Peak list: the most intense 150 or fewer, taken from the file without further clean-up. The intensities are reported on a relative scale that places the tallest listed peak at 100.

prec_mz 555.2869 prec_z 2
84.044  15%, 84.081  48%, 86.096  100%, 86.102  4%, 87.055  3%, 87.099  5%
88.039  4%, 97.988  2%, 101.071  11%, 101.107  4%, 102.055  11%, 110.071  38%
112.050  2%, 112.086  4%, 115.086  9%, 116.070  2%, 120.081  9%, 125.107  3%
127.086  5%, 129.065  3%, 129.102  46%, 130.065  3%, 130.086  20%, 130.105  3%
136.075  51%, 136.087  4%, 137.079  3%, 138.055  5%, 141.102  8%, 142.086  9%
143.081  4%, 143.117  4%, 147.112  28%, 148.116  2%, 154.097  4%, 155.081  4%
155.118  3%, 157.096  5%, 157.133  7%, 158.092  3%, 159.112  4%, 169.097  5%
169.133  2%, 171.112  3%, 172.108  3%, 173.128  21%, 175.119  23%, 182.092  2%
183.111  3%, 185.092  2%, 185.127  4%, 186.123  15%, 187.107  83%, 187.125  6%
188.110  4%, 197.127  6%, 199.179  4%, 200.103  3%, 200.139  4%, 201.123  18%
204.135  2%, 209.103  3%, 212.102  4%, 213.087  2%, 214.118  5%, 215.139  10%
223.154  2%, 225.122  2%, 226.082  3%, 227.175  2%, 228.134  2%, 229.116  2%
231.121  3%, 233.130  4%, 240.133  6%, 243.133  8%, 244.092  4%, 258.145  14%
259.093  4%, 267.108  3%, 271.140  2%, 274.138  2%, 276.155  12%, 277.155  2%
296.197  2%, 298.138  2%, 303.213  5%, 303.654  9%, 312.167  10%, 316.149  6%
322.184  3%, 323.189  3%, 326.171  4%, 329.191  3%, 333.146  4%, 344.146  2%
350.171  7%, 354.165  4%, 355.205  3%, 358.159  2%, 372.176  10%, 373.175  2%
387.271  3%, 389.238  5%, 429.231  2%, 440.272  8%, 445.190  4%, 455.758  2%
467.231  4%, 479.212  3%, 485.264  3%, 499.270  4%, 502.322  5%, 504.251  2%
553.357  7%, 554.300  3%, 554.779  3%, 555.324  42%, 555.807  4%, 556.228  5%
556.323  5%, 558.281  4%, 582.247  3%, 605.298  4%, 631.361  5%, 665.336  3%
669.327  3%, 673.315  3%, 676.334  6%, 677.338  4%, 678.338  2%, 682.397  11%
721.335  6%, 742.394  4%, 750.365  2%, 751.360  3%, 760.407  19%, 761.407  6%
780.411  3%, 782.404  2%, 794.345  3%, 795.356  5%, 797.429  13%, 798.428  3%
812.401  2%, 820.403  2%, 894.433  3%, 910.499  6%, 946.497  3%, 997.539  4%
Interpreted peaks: 147.112 -> y1 | 276.155 -> y2 | 389.238 -> y3 | 502.322 -> y4 | 631.361 -> y5 | 760.407 -> y6 | 350.171 -> b2 | 479.212 -> b3 | 721.335 -> b5 | 129.102 -> y1-H2O | 130.086 -> y1-NH3 | 258.145 -> y2-H2O | 742.394 -> y6-H2O | 333.146 -> b2-NH3 | 354.165 -> int. EEL-H2O | 372.176 -> int. EEL | 445.190 -> int. K(+58.01)EE | 84.044 -> imm(E-H2O) | 84.081 -> imm(K-NH3) | 86.096 -> imm(L/I) | 101.107 -> imm(K) | 102.055 -> imm(E) | 136.075 -> imm(Y) | 87.099 -> imm(L/I) M+1 | 130.105 -> y1-H2O M+1 | 137.079 -> imm(Y) M+1 | 148.116 -> y1 M+1 | 277.155 -> y2 M+1 | 373.175 -> int. EEL M+1 | 761.407 -> y6 M+1
Top hit: YK(+58.01)EELIEK (confidence 75%)
Precursor neutral mass: 1108.559 Da

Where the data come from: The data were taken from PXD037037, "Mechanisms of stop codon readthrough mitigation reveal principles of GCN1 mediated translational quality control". Species listed for the study: Caenorhabditis elegans and Homo sapiens. The proteins underwent trypsin digestion. MS/MS on Q Exactive HF, fragmentation by HCD.